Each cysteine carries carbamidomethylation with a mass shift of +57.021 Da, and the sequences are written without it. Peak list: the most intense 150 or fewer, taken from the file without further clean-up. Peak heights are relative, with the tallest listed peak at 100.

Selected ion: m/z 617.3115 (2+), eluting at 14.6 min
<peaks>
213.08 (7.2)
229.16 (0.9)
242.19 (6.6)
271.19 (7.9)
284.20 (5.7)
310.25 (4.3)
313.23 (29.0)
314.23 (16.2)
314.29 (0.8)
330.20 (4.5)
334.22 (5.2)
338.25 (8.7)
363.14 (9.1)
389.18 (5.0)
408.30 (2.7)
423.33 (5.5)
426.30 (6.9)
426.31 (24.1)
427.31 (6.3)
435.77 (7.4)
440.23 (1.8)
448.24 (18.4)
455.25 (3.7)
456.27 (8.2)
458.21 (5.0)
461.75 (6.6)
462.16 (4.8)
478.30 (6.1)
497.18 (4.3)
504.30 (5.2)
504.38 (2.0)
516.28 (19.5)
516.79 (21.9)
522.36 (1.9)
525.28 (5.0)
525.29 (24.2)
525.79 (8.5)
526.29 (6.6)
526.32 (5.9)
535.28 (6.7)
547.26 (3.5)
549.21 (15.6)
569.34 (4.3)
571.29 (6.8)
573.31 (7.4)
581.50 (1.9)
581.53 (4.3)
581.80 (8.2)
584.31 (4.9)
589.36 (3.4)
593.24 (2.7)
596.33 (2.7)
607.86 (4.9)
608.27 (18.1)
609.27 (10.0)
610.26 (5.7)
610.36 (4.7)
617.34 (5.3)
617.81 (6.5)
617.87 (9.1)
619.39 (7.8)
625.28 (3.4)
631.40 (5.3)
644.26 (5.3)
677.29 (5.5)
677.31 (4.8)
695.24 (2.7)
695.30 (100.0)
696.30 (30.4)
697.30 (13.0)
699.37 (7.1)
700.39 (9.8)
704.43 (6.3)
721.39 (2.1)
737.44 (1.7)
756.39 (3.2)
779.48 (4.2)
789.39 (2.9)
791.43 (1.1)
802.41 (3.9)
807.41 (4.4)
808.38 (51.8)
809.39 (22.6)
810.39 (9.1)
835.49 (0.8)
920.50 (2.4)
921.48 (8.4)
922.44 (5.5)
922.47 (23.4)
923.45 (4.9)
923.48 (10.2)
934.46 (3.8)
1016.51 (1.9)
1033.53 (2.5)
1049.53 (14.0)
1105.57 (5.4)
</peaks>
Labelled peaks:
mz,ion
448.24,y4
608.27,y5
695.30,y6
808.38,y7
921.48,y8
1049.53,y9
525.29,y9(2+)
581.80,y10(2+)
313.23,b3
426.31,b4
677.29,y6-H2O
516.28,y9-H2O(2+)
408.30,b4-H2O
522.36,b5-NH3
427.31,b4+i
696.30,y6+i
809.39,y7+i
922.44,y8+i
Proposed peptide: ALQLISCDADK - confident
Modified residues: only the fixed ones | Chemical formula: C51H88N14O19S | Calculated monoisotopic mass: 1232.6071 Da | Mass error: +1.1 ppm | Cleavages seen: 7 of 10 | Organism: Saccharomyces cerevisiae

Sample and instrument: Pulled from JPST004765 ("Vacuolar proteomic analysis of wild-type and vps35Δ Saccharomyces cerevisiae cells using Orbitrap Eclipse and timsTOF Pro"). Sample species: Saccharomyces cerevisiae. Experimental condition: strain: BY4741; material: isolated vacuoles; genotype: vps35 deletion; time: stationary phase. Proteins were proteolysed with trypsin. Fragments were measured at unit resolution, so match them within 0.5 m/z.